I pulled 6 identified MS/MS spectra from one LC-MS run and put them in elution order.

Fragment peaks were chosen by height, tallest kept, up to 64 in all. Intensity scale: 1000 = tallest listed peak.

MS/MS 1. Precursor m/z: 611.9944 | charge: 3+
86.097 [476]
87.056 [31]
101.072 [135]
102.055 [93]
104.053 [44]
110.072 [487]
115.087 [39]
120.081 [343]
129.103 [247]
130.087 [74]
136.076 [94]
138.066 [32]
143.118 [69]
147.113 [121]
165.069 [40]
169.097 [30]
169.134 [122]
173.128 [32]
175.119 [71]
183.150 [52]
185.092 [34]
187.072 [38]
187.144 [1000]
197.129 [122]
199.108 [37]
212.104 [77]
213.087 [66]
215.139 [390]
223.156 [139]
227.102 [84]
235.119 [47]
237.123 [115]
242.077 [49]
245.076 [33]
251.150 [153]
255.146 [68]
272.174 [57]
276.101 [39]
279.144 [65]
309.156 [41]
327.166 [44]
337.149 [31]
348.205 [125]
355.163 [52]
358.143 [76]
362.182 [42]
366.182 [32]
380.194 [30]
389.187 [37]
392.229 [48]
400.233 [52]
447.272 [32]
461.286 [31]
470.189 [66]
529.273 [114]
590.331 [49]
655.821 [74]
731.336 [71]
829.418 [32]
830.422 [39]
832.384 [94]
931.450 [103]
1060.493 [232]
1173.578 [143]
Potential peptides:
- TLVPIHIEVTSDEQPR: 0.99
Protein match: Sorbin and SH3 domain containing 2 (SORBS2, A0ABI7X4B2) | Position in protein: 976-991 | Taxon: Felis catus
Assignments:
86.097 [476] [L/I immonium]
87.056 [31] [none]
101.072 [135] [Q immonium]
102.055 [93] [E immonium]
104.053 [44] [none]
110.072 [487] [H immonium]
115.087 [39] [none]
120.081 [343] [none]
129.103 [247] [none]
130.087 [74] [none]
136.076 [94] [none]
138.066 [32] [none]
143.118 [69] [none]
147.113 [121] [none]
165.069 [40] [none]
169.097 [30] [none]
169.134 [122] [none]
173.128 [32] [none]
175.119 [71] [y1]
183.150 [52] [none]
185.092 [34] [none]
187.072 [38] [none]
187.144 [1000] [a2]
197.129 [122] [b2-H2O]
199.108 [37] [none]
212.104 [77] [none]
213.087 [66] [none]
215.139 [390] [b2]
223.156 [139] [int IH-CO]
227.102 [84] [none]
235.119 [47] [none]
237.123 [115] [none]
242.077 [49] [none]
245.076 [33] [int DE]
251.150 [153] [int IH]
255.146 [68] [y2-NH3]
272.174 [57] [y2]
276.101 [39] [none]
279.144 [65] [none]
309.156 [41] [none]
327.166 [44] [none]
337.149 [31] [int EQP-H2O]
348.205 [125] [int PIH]
355.163 [52] [int EQP]
358.143 [76] [none]
362.182 [42] [int HIE-H2O]
366.182 [32] [none]
380.194 [30] [int HIE]
389.187 [37] [none]
392.229 [48] [none]
400.233 [52] [y3]
447.272 [32] [int VPIH]
461.286 [31] [int PIHI]
470.189 [66] [int DEQP]
529.273 [114] [y4]
590.331 [49] [int PIHIE]
655.821 [74] [y11 2+]
731.336 [71] [y6]
829.418 [32] [none]
830.422 [39] [none]
832.384 [94] [y7]
931.450 [103] [y8]
1060.493 [232] [y9]
1173.578 [143] [y10]

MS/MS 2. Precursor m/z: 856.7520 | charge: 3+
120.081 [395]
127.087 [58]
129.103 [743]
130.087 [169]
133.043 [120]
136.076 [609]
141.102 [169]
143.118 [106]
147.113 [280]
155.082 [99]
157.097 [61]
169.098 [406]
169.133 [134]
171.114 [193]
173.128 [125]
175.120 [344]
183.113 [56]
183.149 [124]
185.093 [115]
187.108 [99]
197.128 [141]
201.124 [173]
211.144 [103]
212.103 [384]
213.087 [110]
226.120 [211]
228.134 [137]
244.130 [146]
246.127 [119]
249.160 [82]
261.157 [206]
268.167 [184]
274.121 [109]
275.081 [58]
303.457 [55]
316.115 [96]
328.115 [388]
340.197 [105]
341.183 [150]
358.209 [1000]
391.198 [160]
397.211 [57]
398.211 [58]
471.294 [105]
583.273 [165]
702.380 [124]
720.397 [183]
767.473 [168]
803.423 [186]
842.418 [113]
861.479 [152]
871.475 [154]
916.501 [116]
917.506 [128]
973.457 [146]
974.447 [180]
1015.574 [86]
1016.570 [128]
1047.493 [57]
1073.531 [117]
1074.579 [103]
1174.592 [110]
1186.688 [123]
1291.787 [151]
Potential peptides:
- YDKLTVPDDMAANC[+57.0215]IYLNIPNK: 0.90
Protein match: Dimethylargininase (DDAH1, A0ABI7YPM5) | Position in protein: 209-230 | Taxon: Felis catus
Assignments:
120.081 [395] [none]
127.087 [58] [none]
129.103 [743] [y1-H2O]
130.087 [169] [y1-NH3]
133.043 [120] [C(cam) immonium]
136.076 [609] [Y immonium]
141.102 [169] [none]
143.118 [106] [none]
147.113 [280] [y1]
155.082 [99] [none]
157.097 [61] [none]
169.098 [406] [none]
169.133 [134] [none]
171.114 [193] [none]
173.128 [125] [none]
175.120 [344] [none]
183.113 [56] [none]
183.149 [124] [none]
185.093 [115] [none]
187.108 [99] [none]
197.128 [141] [none]
201.124 [173] [none]
211.144 [103] [none]
212.103 [384] [none]
213.087 [110] [none]
226.120 [211] [none]
228.134 [137] [none]
244.130 [146] [y2-NH3]
246.127 [119] [none]
249.160 [82] [none]
261.157 [206] [y2]
268.167 [184] [none]
274.121 [109] [int MAA]
275.081 [58] [none]
303.457 [55] [none]
316.115 [96] [none]
328.115 [388] [int PDD]
340.197 [105] [y3-H2O]
341.183 [150] [y3-NH3]
358.209 [1000] [y3]
391.198 [160] [int YLN]
397.211 [57] [none]
398.211 [58] [none]
471.294 [105] [y4]
583.273 [165] [none]
702.380 [124] [b6-H2O]
720.397 [183] [b6]
767.473 [168] [none]
803.423 [186] [none]
842.418 [113] [none]
861.479 [152] [y7]
871.475 [154] [none]
916.501 [116] [none]
917.506 [128] [none]
973.457 [146] [none]
974.447 [180] [none]
1015.574 [86] [none]
1016.570 [128] [none]
1047.493 [57] [b9]
1073.531 [117] [none]
1074.579 [103] [none]
1174.592 [110] [none]
1186.688 [123] [none]
1291.787 [151] [none]

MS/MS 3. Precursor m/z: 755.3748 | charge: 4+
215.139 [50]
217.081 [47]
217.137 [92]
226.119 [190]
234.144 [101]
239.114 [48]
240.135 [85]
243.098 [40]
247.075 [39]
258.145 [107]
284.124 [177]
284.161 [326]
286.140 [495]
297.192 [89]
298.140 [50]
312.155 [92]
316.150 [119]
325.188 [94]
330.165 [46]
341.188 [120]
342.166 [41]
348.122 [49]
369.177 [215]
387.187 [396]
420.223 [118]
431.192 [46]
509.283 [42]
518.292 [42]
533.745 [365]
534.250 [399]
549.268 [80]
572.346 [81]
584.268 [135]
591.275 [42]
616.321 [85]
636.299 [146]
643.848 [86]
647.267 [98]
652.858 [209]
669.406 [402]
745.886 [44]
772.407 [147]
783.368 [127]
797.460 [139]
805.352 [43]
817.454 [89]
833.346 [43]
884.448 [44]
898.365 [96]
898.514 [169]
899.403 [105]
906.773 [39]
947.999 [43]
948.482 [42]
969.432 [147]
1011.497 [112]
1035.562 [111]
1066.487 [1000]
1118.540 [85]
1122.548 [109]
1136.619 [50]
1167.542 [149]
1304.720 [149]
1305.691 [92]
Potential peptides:
- STLMDTLFNTKFEGEPATHTQPGVQLR: 0.90
Protein match: Septin-type G domain-containing protein (SEPTIN6, A0ABI7VUJ0) | Position in protein: 299-325 | Taxon: Felis catus
Assignments:
215.139 [50] [none]
217.081 [47] [none]
217.137 [92] [none]
226.119 [190] [none]
234.144 [101] [none]
239.114 [48] [none]
240.135 [85] [none]
243.098 [40] [none]
247.075 [39] [none]
258.145 [107] [none]
284.124 [177] [int GEP]
284.161 [326] [b3-H2O]
286.140 [495] [none]
297.192 [89] [none]
298.140 [50] [int EPA]
312.155 [92] [int DTL-H2O]
316.150 [119] [none]
325.188 [94] [none]
330.165 [46] [int DTL]
341.188 [120] [none]
342.166 [41] [none]
348.122 [49] [int MDT]
369.177 [215] [none]
387.187 [396] [none]
420.223 [118] [none]
431.192 [46] [none]
509.283 [42] [y9-H2O 2+]
518.292 [42] [y9 2+]
533.745 [365] [none]
534.250 [399] [none]
549.268 [80] [none]
572.346 [81] [y5]
584.268 [135] [none]
591.275 [42] [none]
616.321 [85] [none]
636.299 [146] [none]
643.848 [86] [y12-H2O 2+]
647.267 [98] [none]
652.858 [209] [y12 2+]
669.406 [402] [y6]
745.886 [44] [y14 2+]
772.407 [147] [none]
783.368 [127] [none]
797.460 [139] [y7]
805.352 [43] [none]
817.454 [89] [none]
833.346 [43] [none]
884.448 [44] [none]
898.365 [96] [none]
898.514 [169] [y8]
899.403 [105] [none]
906.773 [39] [none]
947.999 [43] [y17 2+]
948.482 [42] [none]
969.432 [147] [none]
1011.497 [112] [none]
1035.562 [111] [y9]
1066.487 [1000] [none]
1118.540 [85] [none]
1122.548 [109] [none]
1136.619 [50] [y10]
1167.542 [149] [none]
1304.720 [149] [y12]
1305.691 [92] [none]

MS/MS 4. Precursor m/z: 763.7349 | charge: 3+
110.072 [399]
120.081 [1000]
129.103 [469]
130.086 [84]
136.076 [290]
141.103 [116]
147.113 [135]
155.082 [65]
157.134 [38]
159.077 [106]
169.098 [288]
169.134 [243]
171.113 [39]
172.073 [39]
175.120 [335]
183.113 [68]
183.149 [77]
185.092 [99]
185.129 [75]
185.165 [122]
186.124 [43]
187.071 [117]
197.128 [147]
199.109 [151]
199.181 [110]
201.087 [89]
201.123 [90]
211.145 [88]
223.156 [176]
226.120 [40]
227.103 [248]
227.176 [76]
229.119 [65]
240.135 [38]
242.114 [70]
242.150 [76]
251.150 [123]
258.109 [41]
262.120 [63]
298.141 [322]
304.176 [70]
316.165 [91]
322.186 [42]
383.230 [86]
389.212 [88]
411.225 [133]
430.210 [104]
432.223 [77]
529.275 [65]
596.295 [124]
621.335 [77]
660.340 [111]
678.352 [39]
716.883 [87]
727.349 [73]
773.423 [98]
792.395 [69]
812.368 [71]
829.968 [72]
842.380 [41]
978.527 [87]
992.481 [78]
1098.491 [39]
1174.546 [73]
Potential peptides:
- DAFPEAIIIKPSDIFGREDR: 0.90
Protein match: NADH dehydrogenase [ubiquinone] 1 alpha subcomplex subunit 9, mitochondrial (NDUFA9, A0ABI7ZGA4) | Position in protein: 199-218 | Taxon: Felis catus
Assignments:
110.072 [399] [none]
120.081 [1000] [F immonium]
129.103 [469] [none]
130.086 [84] [none]
136.076 [290] [none]
141.103 [116] [none]
147.113 [135] [none]
155.082 [65] [none]
157.134 [38] [none]
159.077 [106] [a2]
169.098 [288] [none]
169.134 [243] [none]
171.113 [39] [none]
172.073 [39] [none]
175.120 [335] [y1]
183.113 [68] [none]
183.149 [77] [none]
185.092 [99] [none]
185.129 [75] [none]
185.165 [122] [none]
186.124 [43] [none]
187.071 [117] [b2]
197.128 [147] [none]
199.109 [151] [none]
199.181 [110] [none]
201.087 [89] [none]
201.123 [90] [none]
211.145 [88] [none]
223.156 [176] [none]
226.120 [40] [none]
227.103 [248] [none]
227.176 [76] [none]
229.119 [65] [none]
240.135 [38] [none]
242.114 [70] [none]
242.150 [76] [none]
251.150 [123] [none]
258.109 [41] [none]
262.120 [63] [none]
298.141 [322] [int PEA]
304.176 [70] [none]
316.165 [91] [int AFP]
322.186 [42] [none]
383.230 [86] [none]
389.212 [88] [none]
411.225 [133] [int PEAI]
430.210 [104] [none]
432.223 [77] [none]
529.275 [65] [none]
596.295 [124] [y10 2+]
621.335 [77] [none]
660.340 [111] [y11 2+]
678.352 [39] [none]
716.883 [87] [y12 2+]
727.349 [73] [none]
773.423 [98] [y13 2+]
792.395 [69] [none]
812.368 [71] [none]
829.968 [72] [y14 2+]
842.380 [41] [none]
978.527 [87] [y17 2+]
992.481 [78] [none]
1098.491 [39] [none]
1174.546 [73] [y10-NH3]

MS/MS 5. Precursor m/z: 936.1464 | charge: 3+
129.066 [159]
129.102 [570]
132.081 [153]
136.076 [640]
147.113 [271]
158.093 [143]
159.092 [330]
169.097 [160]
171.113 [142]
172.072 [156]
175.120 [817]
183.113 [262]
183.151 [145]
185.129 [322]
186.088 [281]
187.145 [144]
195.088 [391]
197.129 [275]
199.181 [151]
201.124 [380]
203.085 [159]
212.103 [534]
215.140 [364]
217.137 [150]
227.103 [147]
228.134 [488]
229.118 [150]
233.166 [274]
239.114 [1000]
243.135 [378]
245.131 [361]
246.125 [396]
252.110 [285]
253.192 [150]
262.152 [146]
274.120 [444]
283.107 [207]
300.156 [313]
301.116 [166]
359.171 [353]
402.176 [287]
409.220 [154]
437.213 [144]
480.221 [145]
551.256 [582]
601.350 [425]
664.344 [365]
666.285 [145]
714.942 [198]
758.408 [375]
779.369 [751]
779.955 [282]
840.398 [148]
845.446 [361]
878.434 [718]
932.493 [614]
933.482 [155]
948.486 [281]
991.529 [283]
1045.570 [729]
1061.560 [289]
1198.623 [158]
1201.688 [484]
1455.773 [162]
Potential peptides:
- THYGLLFDEFQGLSHLEALEMLSR: 0.90
Protein match: Family with sequence similarity 114 member A2 (FAM114A2, A0ABI7X1I5) | Position in protein: 310-333 | Taxon: Felis catus
Assignments:
129.066 [159] [none]
129.102 [570] [none]
132.081 [153] [none]
136.076 [640] [Y immonium]
147.113 [271] [none]
158.093 [143] [y1-NH3]
159.092 [330] [none]
169.097 [160] [none]
171.113 [142] [none]
172.072 [156] [none]
175.120 [817] [y1]
183.113 [262] [none]
183.151 [145] [none]
185.129 [322] [none]
186.088 [281] [none]
187.145 [144] [none]
195.088 [391] [none]
197.129 [275] [none]
199.181 [151] [none]
201.124 [380] [none]
203.085 [159] [none]
212.103 [534] [none]
215.140 [364] [none]
217.137 [150] [none]
227.103 [147] [none]
228.134 [488] [none]
229.118 [150] [none]
233.166 [274] [none]
239.114 [1000] [b2]
243.135 [378] [none]
245.131 [361] [y4-NH3 2+]
246.125 [396] [none]
252.110 [285] [none]
253.192 [150] [none]
262.152 [146] [y2]
274.120 [444] [none]
283.107 [207] [none]
300.156 [313] [none]
301.116 [166] [none]
359.171 [353] [none]
402.176 [287] [b3]
409.220 [154] [none]
437.213 [144] [none]
480.221 [145] [none]
551.256 [582] [none]
601.350 [425] [none]
664.344 [365] [none]
666.285 [145] [none]
714.942 [198] [none]
758.408 [375] [none]
779.369 [751] [none]
779.955 [282] [none]
840.398 [148] [none]
845.446 [361] [none]
878.434 [718] [none]
932.493 [614] [none]
933.482 [155] [none]
948.486 [281] [y8]
991.529 [283] [none]
1045.570 [729] [none]
1061.560 [289] [y9]
1198.623 [158] [y10]
1201.688 [484] [none]
1455.773 [162] [y13]

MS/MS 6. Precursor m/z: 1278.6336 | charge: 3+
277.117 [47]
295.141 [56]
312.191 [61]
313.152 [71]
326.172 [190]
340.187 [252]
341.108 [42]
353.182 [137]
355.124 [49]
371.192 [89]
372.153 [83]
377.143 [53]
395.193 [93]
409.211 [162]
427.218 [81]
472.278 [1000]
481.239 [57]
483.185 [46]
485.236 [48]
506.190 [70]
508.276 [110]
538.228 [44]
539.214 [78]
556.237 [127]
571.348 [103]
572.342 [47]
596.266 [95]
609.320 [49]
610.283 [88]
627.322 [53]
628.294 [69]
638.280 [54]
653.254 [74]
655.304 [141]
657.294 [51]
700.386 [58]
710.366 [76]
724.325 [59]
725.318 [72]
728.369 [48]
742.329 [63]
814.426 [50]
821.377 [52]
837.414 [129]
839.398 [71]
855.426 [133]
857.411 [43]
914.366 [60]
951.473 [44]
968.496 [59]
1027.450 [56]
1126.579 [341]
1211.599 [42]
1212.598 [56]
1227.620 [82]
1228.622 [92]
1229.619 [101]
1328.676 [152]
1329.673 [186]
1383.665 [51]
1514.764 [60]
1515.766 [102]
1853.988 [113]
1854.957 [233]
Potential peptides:
- ELQQENIINFFEDNFVPEISVTTPSQNEVPEVK: 0.90
Protein match: Amphiphysin (AMPH, A0ABI7X3D8) | Position in protein: 314-346 | Taxon: Felis catus
Assignments:
277.117 [47] [int FE]
295.141 [56] [int PSQ-H2O]
312.191 [61] [none]
313.152 [71] [int PSQ]
326.172 [190] [int VPE]
340.187 [252] [int PEI]
341.108 [42] [none]
353.182 [137] [b3-H2O]
355.124 [49] [none]
371.192 [89] [b3]
372.153 [83] [int QEN]
377.143 [53] [int DNF]
395.193 [93] [none]
409.211 [162] [none]
427.218 [81] [int PEIS]
472.278 [1000] [y4]
481.239 [57] [b4-H2O]
483.185 [46] [none]
485.236 [48] [int QENI]
506.190 [70] [int FEDN]
508.276 [110] [none]
538.228 [44] [int NFFE]
539.214 [78] [int FFED]
556.237 [127] [int PSQNE]
571.348 [103] [y5]
572.342 [47] [none]
596.266 [95] [none]
609.320 [49] [none]
610.283 [88] [b5-H2O]
627.322 [53] [none]
628.294 [69] [b5]
638.280 [54] [none]
653.254 [74] [none]
655.304 [141] [int PSQNEV]
657.294 [51] [none]
700.386 [58] [y6]
710.366 [76] [none]
724.325 [59] [b6-H2O]
725.318 [72] [b6-NH3]
728.369 [48] [none]
742.329 [63] [b6]
814.426 [50] [y7]
821.377 [52] [none]
837.414 [129] [b7-H2O]
839.398 [71] [none]
855.426 [133] [b7]
857.411 [43] [none]
914.366 [60] [none]
951.473 [44] [b8-NH3]
968.496 [59] [b8]
1027.450 [56] [none]
1126.579 [341] [y10]
1211.599 [42] [b10-H2O]
1212.598 [56] [b10-NH3]
1227.620 [82] [y11]
1228.622 [92] [y11 M+1]
1229.619 [101] [b10]
1328.676 [152] [y12]
1329.673 [186] [y12 M+1]
1383.665 [51] [none]
1514.764 [60] [y14]
1515.766 [102] [y14 M+1]
1853.988 [113] [none]
1854.957 [233] [none]

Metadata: Sample from Felis catus. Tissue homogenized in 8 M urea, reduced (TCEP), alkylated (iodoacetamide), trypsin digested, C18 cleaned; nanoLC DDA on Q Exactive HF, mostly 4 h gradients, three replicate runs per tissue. Sample conditions: material: brain tissue; health: healthy. Protease used: trypsin. Acquisition details: instrument Q Exactive HF, fragmentation HCD.